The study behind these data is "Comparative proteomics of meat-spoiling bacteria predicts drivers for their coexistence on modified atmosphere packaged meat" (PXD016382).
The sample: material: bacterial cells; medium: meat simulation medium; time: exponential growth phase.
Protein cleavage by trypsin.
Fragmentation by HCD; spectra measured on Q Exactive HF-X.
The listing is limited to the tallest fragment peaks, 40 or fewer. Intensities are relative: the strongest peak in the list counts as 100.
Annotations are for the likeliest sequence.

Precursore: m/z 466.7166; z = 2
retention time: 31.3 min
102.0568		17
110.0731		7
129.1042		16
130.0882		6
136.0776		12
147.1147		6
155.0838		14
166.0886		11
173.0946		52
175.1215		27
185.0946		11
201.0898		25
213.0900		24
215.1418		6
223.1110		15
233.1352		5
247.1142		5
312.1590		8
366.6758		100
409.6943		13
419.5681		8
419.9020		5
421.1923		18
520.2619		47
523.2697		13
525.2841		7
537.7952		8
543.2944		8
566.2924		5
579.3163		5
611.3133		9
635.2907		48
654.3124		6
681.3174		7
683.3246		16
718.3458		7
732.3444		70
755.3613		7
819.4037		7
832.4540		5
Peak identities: {"175.1215": "y1 +R", "421.1923": "y3 +MD", "520.2619": "y4 +V", "635.2907": "y5 +D", "732.3444": "y6 +P", "366.6758": "y6 2+", "201.0898": "b2 +AE", "173.0946": "a2", "185.0946": "int. PD-CO", "213.0900": "int. PD", "312.1590": "int. PDV", "102.0568": "imm(E)"}
Match: AEPDVMDR (0.99)
Mods: none
From protein: Cation-translocating P-type ATPase (MX635_01155, A0A2R8A326)
Location: 730-737
Measured neutral mass: 931.419 Da